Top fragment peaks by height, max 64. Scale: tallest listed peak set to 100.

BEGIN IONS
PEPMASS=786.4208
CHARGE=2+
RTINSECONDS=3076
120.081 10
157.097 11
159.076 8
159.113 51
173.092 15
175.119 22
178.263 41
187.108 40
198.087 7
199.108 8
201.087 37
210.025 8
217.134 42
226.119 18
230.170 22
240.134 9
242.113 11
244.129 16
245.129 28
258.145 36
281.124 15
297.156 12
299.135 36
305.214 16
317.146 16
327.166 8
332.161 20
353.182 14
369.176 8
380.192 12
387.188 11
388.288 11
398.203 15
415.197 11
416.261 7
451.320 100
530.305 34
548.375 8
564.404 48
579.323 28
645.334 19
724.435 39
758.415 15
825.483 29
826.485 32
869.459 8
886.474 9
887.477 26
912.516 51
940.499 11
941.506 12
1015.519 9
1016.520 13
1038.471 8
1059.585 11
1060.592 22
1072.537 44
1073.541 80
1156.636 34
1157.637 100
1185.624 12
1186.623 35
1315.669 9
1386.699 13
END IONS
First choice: VGSATPFSTC(cam)LK(tmtpro), 0.90
PTMs: carbamidomethylation on C10 and a TMTpro tag on K12
Molecular formula: C63[13C]7H115N15[15N]2O21S
Theoretical neutral mass: 1570.8350 Da
Explained intensity: 29%
Bond coverage: 9 of 11
From protein: Alpha-sarcoglycan (Sgca, P82350)
Residues: 200-211
Species: Mus musculus
Neutral mass: 1570.827 Da
Order taken from the database: V1-G2, A4-T5
Ion assignments:
* 120.081 = imm(F)
* 157.097 = b2
* 226.119 = b3-18
* 244.129 = b3
* 297.156 = b4-18
* 305.214 = tag ion
* 317.146 = internal-GSAT
* 332.161 = internal-PFS
* 398.203 = b5-18
* 451.320 = y1
* 564.404 = y2
* 724.435 = y3
* 825.483 = y4
* 912.516 = y5
* 1059.585 = y6
* 1156.636 = y7

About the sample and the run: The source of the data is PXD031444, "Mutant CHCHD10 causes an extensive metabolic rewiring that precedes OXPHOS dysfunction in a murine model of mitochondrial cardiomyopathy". The sample was taken from Mus musculus. The protein sample was treated with trypsin for digestion. Data were collected with HCD fragmentation on Orbitrap Fusion Lumos.